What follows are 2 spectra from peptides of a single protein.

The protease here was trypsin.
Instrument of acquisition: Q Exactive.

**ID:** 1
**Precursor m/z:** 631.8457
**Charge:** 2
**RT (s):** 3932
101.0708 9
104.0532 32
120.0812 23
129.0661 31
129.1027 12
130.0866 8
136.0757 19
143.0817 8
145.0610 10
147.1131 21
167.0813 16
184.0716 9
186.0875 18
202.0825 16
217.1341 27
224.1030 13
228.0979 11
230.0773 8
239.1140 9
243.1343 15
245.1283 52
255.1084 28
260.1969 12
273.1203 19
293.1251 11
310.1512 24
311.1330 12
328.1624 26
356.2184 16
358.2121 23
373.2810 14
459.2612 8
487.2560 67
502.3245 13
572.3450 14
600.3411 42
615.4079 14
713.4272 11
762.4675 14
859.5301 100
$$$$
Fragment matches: 101.07 a(2) | 104.05 imm(M) | 120.08 imm(F) | 129.07 b(2) | 129.10 y(1)-18 | 130.09 y(1)-17 | 145.06 int. GS | 147.11 y(1) | 184.07 int. GGS-18 | 186.09 b(3) | 202.08 int. GGS | 217.13 int. PF-28 | 243.13 int. LE | 245.13 int. PF | 255.11 b(4)-18 | 260.20 y(2) | 273.12 b(4) | 356.22 int. LEL | 358.21 int. PFL | 373.28 y(3) | 487.26 int. PFLE | 502.32 y(4) | 600.34 int. PFLEL | 615.41 y(5) | 713.43 int. PFLELL | 859.53 y(7)
Top candidate: AGGSMPFLELLK - 0.99

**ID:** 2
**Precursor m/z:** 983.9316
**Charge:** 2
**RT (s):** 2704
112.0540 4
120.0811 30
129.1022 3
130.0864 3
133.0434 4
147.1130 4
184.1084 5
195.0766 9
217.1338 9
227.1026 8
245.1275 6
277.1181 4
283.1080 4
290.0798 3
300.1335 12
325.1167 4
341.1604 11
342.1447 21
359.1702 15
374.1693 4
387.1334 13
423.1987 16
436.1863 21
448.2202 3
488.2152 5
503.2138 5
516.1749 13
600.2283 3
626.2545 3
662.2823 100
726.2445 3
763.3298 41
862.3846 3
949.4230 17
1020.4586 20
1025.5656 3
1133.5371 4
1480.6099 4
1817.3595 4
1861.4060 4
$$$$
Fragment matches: 120.08 imm(F) | 129.10 y(1)-18 | 130.09 y(1)-17 | 133.04 imm(C(cam)) | 147.11 y(1) | 184.11 a(2) | 195.08 b(2)-17 | 217.13 int. PF-28 | 227.10 int. PE | 245.13 int. PF | 277.12 int. FE | 290.08 int. EC(+57.02) | 341.16 b(3)-18 | 342.14 b(3)-17 | 359.17 b(3) | 374.17 int. PFE | 387.13 int. PEC(+57.02) | 436.19 y(3) | 488.22 b(4) | 503.21 int. PFEE | 516.17 int. PEC(+57.02)E | 600.23 b(5)-17 | 662.28 y(5) | 763.33 y(6) | 862.38 y(7) | 949.42 y(8) | 1020.46 y(9) | 1133.54 y(10)
Top candidate: NPFEEGC(+57.02)IASVTPEC(+57.02)EK - 0.99

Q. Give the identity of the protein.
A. Oligoendopeptidase F (TPE_0617, S5ZYI4, Treponema pedis).

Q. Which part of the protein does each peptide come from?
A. AGGSMPFLELLK (533-544), NPFEEGCIASVTPECEK (550-566).

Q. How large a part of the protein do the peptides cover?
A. In residues: 29 of 576, or 5%.